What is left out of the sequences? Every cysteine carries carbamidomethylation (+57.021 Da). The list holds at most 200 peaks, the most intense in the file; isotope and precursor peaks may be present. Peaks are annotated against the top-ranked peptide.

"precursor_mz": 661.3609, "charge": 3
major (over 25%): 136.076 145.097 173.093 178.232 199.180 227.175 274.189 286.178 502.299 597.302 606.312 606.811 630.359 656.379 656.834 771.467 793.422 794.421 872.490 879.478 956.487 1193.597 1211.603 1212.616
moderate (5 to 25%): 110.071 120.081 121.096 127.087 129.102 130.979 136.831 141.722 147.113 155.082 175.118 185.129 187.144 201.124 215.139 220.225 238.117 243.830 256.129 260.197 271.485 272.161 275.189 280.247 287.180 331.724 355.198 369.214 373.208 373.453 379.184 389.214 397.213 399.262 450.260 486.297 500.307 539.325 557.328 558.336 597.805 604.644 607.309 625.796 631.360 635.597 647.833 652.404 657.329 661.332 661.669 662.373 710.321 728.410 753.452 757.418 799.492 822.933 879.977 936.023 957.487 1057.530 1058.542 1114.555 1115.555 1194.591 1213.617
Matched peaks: 136.076 -> imm Y; 145.097 -> a(2); 155.082 -> b(2)-H2O; 173.093 -> b(2); 175.118 -> y(1); 185.129 -> internal-AL; 187.144 -> internal-LT-CO; 199.180 -> internal-LL-CO; 215.139 -> internal-LT; 227.175 -> internal-LL; 238.117 -> internal-TPG-H2O; 256.129 -> internal-TPG; 272.161 -> internal-LTG; 274.189 -> y(2); 286.178 -> b(3); 287.180 -> b(3) iso1; 369.214 -> internal-GLTP; 373.208 -> internal-TGLT; 389.214 -> y(3); 397.213 -> y(6)++; 399.262 -> b(4); 500.307 -> b(5); 502.299 -> y(4); 539.325 -> b(6)-H2O; 557.328 -> b(6); 558.336 -> b(6) iso1; 597.302 -> y(10)-H2O++; 597.805 -> y(10)-H2O++ iso1; 606.312 -> y(10)++; 606.811 -> y(10)++ iso1; 607.309 -> y(10)++ iso2; 630.359 -> y(5); 631.360 -> y(5) iso1; 647.833 -> y(11)-H2O++; 652.404 -> b(7)-H2O; 656.834 -> y(11)++; 710.321 -> internal-PGTYYQ; 753.452 -> b(8)-H2O; 771.467 -> b(8); 793.422 -> y(6); 794.421 -> y(6) iso1; 956.487 -> y(7); 957.487 -> y(7) iso1; 1057.530 -> y(8); 1058.542 -> y(8) iso1; 1114.555 -> y(9); 1115.555 -> y(9) iso1; 1193.597 -> y(10)-H2O; 1194.591 -> y(10)-H2O iso1; 1211.603 -> y(10); 1212.616 -> y(10) iso1; 1213.617 -> y(10) iso2
Top candidate: TALLTGLTPGTYYQLDVR
P(correct): 0.99
Other contenders: none close
Molecular formula: C90H144N22O28
Calculated monoisotopic mass: 1981.0520 Da
Mass error: +4.4 ppm
Matched intensity: 75%
Cleavages seen: 16 of 17
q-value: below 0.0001
Precursor neutral mass: 1981.061 Da
Stretches of unproven order: T1-A2

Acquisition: Enzyme: trypsin. Instrument: Orbitrap Fusion Lumos, HCD.